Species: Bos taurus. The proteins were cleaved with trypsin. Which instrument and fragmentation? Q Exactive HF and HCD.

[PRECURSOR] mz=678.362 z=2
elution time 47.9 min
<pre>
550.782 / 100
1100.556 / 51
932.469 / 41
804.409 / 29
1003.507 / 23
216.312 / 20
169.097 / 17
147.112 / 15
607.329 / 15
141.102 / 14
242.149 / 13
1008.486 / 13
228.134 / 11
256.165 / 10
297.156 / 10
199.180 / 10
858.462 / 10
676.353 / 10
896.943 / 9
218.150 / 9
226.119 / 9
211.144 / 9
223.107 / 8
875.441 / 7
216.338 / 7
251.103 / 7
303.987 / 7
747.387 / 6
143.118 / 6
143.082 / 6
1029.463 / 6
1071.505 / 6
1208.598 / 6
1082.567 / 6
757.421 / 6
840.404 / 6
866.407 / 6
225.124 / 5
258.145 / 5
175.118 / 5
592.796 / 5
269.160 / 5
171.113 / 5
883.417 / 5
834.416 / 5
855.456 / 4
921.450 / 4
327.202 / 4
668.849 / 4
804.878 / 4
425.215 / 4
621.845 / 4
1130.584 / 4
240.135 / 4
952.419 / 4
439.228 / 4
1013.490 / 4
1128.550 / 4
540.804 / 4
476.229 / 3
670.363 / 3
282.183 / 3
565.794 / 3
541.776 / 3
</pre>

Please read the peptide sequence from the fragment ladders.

Converting the precursor at m/z 678.362 (2+) to neutral mass gives 1354.709 Da.

y series, reading in from the C-terminus, initial value water plus a proton (19.018):
y1 147.112: +128.094 = K
y2 218.150: +71.038 = A
y(n) 676.353: +458.203 = an unresolved gap
y(n) 747.387: +71.034 = A
y(n) 804.409: +57.022 = G
y(n) 875.441: +71.032 = A
y(n) 932.469: +57.028 = G
y(n) 1003.507: +71.038 = A
y(n) 1100.556: +97.049 = P
Taking the last y ion from MH+ leaves 255.16 = possibly R + V

b-ion ladder, read starting at the N-terminus, from a single proton (1.007):
b2 143.082: +142.075 = maybe A + A
b3 256.165: +113.083 = L/I

These steps get as far as [gap 142.075]LPAGAGA[gap 458.203]AK, leaving the gaps open. Mass does not tell L from I, so L stands for either.

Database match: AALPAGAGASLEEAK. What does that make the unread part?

- AA: calculated 142.074, observed 142.075
- SLEE: calculated 458.201, observed 458.203
Peptide mass: 1354.709 Da (calculated).

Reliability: 99%
Fragment assignments:
m/z 147.11: y1
m/z 218.15: y2
m/z 676.35: y6
m/z 747.39: y7
m/z 804.41: y8
m/z 875.44: y9
m/z 932.47: y10
m/z 1003.51: y11
m/z 1100.56: y12
m/z 550.78: y12^2
m/z 607.33: y13^2
m/z 143.08: b2
m/z 256.17: b3
m/z 541.78: y12-18^2
m/z 141.10: int PA-28
m/z 169.10: int PA
m/z 211.14: int LP
m/z 226.12: int PAG
m/z 282.18: int ALP
m/z 297.16: int PAGA
m/z 425.22: int PAGAGA